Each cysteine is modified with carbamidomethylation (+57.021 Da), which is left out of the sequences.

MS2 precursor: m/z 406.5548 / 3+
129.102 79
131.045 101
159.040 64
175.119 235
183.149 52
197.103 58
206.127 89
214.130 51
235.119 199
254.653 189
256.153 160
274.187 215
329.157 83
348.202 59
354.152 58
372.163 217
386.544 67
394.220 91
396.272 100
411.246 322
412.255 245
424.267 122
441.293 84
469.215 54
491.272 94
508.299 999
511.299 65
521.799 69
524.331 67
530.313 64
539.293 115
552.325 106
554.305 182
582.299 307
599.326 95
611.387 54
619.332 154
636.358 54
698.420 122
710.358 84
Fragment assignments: 175.119 y1 | 274.187 y2 | 411.246 y3 | 206.127 y3++ | 508.299 y4 | 254.653 y4++ | 636.358 y5 | 530.313 y9++ | 159.040 b1 | 372.163 b3 | 469.215 b4 | 582.299 b5 | 710.358 b6 | 394.220 y3-NH3 | 491.272 y4-NH3 | 619.332 y5-NH3 | 521.799 y9-NH3++ | 354.152 b3-H2O | 131.045 a1 | 554.305 a5 | 214.130 int GR | 235.119 int PH | 424.267 int GRPL
Likeliest peptide: [+43.0058]-DGRPLQPHVR
Estimated confidence: 0.99
Theoretical neutral mass: 1216.6425 Da; Precursor mass error: +0.1 ppm; Share of listed intensity explained: 71%; Cleavages seen: 8 of 9; Species: Homo sapiens; Precursor neutral mass: 1216.643 Da

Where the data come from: The origin of the sample is Homo sapiens. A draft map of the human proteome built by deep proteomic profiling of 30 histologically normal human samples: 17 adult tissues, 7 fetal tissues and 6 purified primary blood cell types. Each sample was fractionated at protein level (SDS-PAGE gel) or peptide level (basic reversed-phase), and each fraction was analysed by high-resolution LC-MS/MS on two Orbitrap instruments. Sample conditions: clinical group: histologically normal; time: adult; material: CD4+ T cells; extract: basic reversed-phase peptide fractionation; method: basic reversed-phase fractionation, LTQ Orbitrap Elite; fraction: 23. The protein sample was treated with trypsin for digestion. Peptide fragmentation: HCD.